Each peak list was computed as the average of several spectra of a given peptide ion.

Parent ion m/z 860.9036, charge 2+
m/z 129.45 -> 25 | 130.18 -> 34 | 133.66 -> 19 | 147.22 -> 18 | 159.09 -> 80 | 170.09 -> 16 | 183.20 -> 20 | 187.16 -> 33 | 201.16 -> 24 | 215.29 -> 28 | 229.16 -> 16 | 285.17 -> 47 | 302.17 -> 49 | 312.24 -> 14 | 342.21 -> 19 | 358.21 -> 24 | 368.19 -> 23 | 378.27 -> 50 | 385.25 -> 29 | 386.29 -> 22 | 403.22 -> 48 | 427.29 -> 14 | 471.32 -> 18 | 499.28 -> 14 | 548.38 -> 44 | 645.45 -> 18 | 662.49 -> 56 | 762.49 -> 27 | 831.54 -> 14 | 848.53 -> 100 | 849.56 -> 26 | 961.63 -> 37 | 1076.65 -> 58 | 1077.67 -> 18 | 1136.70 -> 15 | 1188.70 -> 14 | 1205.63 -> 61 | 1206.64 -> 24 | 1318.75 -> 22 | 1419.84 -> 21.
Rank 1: WDTLEDIWNGLC(cam)AK (secure)
Mods: carbamidomethylation on C12
Monoisotopic mass: 1719.7927 Da
Backbone bonds with an ion: 10 of 13
Marked peaks:
848.53 → y7
1205.63 → y10
1076.65 → y9
662.49 → y6
378.27 → y3
302.17 → b2
403.22 → b3
548.38 → y5
961.63 → y8
130.18 → y1-NH3
385.25 → b3-H2O
849.56 → y7 M+1
201.16 → y2-NH3
1206.64 → y10 M+1
1318.75 → y11
1419.84 → y12
645.45 → b5 or y6-NH3
147.22 → y1
1077.67 → y9 M+1
499.28 → b4-NH3
831.54 → y7-NH3
1188.70 → y10-NH3

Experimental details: organism=Zea mays. How were the ions fragmented? By HCD. The fragment scans are low resolution (about ±0.5 m/z).